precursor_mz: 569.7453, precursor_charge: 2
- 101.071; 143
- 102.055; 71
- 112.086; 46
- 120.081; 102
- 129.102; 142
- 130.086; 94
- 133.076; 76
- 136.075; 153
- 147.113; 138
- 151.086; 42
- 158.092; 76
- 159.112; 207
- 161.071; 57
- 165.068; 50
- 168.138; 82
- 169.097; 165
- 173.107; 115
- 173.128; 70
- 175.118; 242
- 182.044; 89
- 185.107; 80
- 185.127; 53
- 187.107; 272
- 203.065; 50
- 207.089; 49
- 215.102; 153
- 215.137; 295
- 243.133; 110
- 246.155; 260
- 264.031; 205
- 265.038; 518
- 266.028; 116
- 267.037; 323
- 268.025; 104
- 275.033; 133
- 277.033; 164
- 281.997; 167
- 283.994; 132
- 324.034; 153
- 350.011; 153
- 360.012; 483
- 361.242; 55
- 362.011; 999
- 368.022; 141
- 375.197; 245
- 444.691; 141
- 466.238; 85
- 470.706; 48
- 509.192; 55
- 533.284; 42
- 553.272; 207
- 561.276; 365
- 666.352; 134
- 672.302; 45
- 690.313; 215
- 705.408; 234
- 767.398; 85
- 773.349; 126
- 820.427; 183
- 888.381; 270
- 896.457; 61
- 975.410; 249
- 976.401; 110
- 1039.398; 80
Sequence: VSDM[+15.9949]EWEAR [99%]
Modifications: oxidation on M4
Formula: C47H71N13O18S
Calculated mass: 1137.4761 Da
Error: -0.0 ppm
Matched intensity: 28%
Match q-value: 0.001
Precursor neutral mass: 1137.476 Da
Order not fixed by the main ion series: V1-S2, D3-M4
Matched peaks: imm E 102.055, imm R-NH3 112.086, y1-NH3+ 158.092, a2+ 159.112, b2-H2O+ 169.097, y1+ 175.118, b2+ 187.107, y2+ 246.155, y3+ 375.197, y4+ 561.276, y5-H2O+ 672.302, y5+ 690.313, y6-CH4SO+ 773.349, y7-CH4SO+ 888.381, y8-CH4SO+ 975.410

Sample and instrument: Enzyme: trypsin. The mass spectrometer was Q Exactive. The peak lists were processed by MaxQuant, which moves fragments of known charge to their 1+ m/z.